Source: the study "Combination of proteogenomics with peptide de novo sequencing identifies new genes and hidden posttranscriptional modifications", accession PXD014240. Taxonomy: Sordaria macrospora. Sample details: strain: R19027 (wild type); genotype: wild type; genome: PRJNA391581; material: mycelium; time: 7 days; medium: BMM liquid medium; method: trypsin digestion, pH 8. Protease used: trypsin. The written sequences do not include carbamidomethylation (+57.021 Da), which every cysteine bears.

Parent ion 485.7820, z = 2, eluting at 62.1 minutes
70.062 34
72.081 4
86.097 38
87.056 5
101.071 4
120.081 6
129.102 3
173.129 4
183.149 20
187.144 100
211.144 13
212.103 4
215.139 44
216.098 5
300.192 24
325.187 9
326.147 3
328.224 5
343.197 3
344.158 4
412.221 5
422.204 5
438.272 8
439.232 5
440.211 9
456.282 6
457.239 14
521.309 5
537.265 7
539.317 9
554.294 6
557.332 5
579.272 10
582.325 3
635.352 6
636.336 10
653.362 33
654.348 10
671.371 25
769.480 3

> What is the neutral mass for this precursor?
By the relation M = (m/z − 1.00728) × 2, M is 969.549 Da.

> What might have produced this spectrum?
TILGATNPLA [0.99]

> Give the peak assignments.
[(86.10, "imm. L/I"), (87.06, "imm. N"), (183.15, "internal PL-CO"), (187.14, "a2"), (211.14, "internal PL"), (212.10, "internal NP"), (215.14, "b2"), (216.10, "internal TN"), (300.19, "y3"), (325.19, "internal NPL"), (328.22, "b3"), (343.20, "internal LGAT"), (344.16, "internal GATN"), (438.27, "b5-H2O"), (456.28, "b5"), (539.32, "b6-H2O"), (557.33, "b6"), (653.36, "b7-H2O"), (654.35, "b7-NH3"), (671.37, "b7")]

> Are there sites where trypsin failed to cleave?
Missed sites: 0.

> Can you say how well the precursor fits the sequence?
The calculated m/z is 485.7820, so the error is -0.1 ppm.